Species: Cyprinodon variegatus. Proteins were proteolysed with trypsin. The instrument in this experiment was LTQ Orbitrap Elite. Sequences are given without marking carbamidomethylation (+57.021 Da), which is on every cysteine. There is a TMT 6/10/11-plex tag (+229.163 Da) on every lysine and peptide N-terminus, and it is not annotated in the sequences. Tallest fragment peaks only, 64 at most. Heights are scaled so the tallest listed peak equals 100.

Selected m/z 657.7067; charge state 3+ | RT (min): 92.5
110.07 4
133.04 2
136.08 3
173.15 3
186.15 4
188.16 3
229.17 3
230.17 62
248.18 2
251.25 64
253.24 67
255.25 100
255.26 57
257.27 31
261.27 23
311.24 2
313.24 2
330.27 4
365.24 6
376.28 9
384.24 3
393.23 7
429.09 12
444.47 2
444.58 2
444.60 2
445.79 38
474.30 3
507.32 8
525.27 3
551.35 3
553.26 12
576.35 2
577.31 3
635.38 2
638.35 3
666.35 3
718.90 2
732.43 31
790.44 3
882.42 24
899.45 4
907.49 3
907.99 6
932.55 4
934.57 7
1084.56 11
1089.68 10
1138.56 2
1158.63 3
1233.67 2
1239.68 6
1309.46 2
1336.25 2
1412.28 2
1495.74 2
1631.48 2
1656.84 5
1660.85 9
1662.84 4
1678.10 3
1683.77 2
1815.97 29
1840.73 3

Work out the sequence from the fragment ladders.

The 3+ precursor at m/z 657.7067 corresponds to a neutral mass of 1970.098 Da.

The y-ion series, read from the C-terminus, with a start of 19.018 (water plus a proton):
y1 376.28: +357.26 = K(+229.16)
y2 507.32: +131.04 = M
y3 635.38: +128.06 = Q
y4 732.43: +97.05 = P
y5 1089.68: +357.25 = K(+229.16)
Step from the last y ion to MH+: 881.43 = a gap (residues unknown)

The b-ion series, read from the N-terminus, with a start of 1.007 (one proton):
b1 393.23: +392.22 = Y with the terminal +229.16
b2 553.26: +160.03 = C(+57.02)
b3 666.35: +113.09 = L/I
b5 882.42: +216.07 = a gap that fits D + T, or E + S (order open)
b6 1239.68: +357.26 = K(+229.16)

The steps fix YCL[gap 216.07]KPQMK, where a mass stands for residues that they leave open. L stands for leucine or isoleucine, which have the same mass.

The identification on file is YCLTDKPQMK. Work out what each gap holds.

Gap 216.07 -> TD (216.075)
Total: 1970.094 Da calculated, 1970.098 Da from the precursor.

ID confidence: confident
Peak labels:
mz,ion
133.04,Imm-C(cam)
136.08,Imm-Y
230.17,intact tag
365.24,a1
376.28,y1
393.23,b1
507.32,y2
525.27,a2
553.26,b2
635.38,y3
638.35,a3
666.35,b3
732.43,y4
882.42,b5
1089.68,y5
1239.68,b6